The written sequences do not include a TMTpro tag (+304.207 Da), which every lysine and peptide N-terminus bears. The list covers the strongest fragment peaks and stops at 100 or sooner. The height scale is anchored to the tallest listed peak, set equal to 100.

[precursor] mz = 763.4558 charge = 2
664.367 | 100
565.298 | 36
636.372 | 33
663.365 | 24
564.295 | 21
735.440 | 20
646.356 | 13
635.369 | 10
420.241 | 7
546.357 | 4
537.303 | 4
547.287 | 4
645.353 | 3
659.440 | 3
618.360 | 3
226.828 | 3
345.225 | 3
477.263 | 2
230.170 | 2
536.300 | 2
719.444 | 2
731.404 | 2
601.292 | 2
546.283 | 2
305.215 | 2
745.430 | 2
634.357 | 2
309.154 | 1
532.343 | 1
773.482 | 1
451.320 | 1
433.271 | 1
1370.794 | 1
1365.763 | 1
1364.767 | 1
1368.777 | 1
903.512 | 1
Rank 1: QVIEVSDK
Estimated confidence: tentative
Could also be: NIIEEATK, doubtful
Measured neutral mass: 1524.897 Da
Fragment assignments for the first candidate:
- 305.215: cleaved tag
- 433.271: b1
- 451.320: y1
- 532.343: b2
- 635.369: y3-H2O

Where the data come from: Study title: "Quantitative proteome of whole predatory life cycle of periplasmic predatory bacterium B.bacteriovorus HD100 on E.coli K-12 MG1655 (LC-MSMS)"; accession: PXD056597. Organism: Bdellovibrio bacteriovorus HD100. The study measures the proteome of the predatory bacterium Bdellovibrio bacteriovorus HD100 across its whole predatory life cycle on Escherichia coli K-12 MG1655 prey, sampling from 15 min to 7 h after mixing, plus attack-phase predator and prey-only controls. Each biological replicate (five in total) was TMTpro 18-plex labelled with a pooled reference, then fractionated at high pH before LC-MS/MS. Cell pellets boiled in SDS/DTT, SP3 cleanup, trypsin digestion, TMTpro 18-plex labelling with pooled reference, high-pH reversed-phase prefractionation into 9 pools, nano-LC C18 DDA on Orbitrap with HCD. Sample details: strain: HD100 and K-12 MG1655; material: cell pellet; genotype: wild type; medium: Ca/HEPES buffer. Digest: trypsin. The mass spectrometer was Orbitrap Fusion Lumos.